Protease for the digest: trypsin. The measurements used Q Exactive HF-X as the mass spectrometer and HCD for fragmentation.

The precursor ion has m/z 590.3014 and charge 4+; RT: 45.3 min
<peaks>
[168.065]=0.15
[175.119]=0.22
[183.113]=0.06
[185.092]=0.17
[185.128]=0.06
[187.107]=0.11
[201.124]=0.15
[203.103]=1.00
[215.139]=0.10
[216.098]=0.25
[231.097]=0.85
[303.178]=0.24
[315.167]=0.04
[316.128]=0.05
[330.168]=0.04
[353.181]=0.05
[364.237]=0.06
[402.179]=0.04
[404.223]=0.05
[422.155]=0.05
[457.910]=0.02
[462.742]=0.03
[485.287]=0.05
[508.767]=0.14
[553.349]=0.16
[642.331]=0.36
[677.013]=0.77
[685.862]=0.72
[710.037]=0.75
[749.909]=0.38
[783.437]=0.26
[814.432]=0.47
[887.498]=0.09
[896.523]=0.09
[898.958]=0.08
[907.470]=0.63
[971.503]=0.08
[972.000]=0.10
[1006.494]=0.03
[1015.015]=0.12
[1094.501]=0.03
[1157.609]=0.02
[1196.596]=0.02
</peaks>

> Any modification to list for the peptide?
The answer is no.

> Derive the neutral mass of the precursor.
Multiplying (m/z − 1.00728) by 4 gives a neutral mass of 2357.176 Da.

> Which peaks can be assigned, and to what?
175.119	y1+ +R
303.178	y2+ +Q
508.767	y7++
685.862	y10++ +PKE
749.909	y11++ +K
814.432	y12++ +E
907.470	y13++ +W
971.503	y14++ +Q
1015.015	y15++ +S
677.013	y15+++
710.037	y16+++ +V
231.097	b2+ +TE
330.168	b3+ +V
898.958	y13-NH3++
1006.494	y15-NH3++
1196.596	b10-NH3+
203.103	a2+
187.107	internal-VS
216.098	internal-SQ
315.167	internal-VSQ
316.128	internal-WE
402.179	internal-SQW
972.000	y14++ isotope

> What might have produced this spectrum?
TEVSQWEKPKEWLEREQR (99%)